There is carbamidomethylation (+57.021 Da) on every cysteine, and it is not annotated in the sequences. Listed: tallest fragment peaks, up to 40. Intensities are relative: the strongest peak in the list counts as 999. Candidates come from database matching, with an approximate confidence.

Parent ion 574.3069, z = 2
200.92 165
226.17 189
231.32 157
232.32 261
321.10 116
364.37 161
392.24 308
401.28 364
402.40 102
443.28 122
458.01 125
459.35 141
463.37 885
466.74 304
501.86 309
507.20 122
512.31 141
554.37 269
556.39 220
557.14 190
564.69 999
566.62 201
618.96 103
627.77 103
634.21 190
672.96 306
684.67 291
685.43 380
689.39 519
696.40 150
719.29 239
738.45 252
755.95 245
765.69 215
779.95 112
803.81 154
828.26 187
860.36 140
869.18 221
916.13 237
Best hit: DITELIACGR (good, 90%)
PTMs: only the fixed ones | Chemical formula: C47H82N14O17S | Cleavages seen: 4 of 9 | From protein: Acidic ribosomal protein P2a-2 (Os01g0191100, A0A0P0UZY4) | Precursor neutral mass: 1146.599 Da
Assignments:
| m/z | ion |
|---|---|
| 232.32 | y2+ |
| 392.24 | y3+ |
| 459.35 | b4+ |
| 463.37 | y4+ |
| 554.37 | b5-H2O+ |
| 685.43 | b6+ |
| 689.39 | y6+ |
| 738.45 | b7-H2O+ |

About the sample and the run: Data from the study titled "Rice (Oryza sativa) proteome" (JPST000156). The biological material was derived from Oryza sativa. Conditions of this sample: material: undifferentiated cultured cells; extract: tryptic digest; fraction: SCX fraction 5. The proteins were cleaved with trypsin. The instrument in this experiment was LTQ Orbitrap. MS2 resolution: low (0.5 m/z tolerance).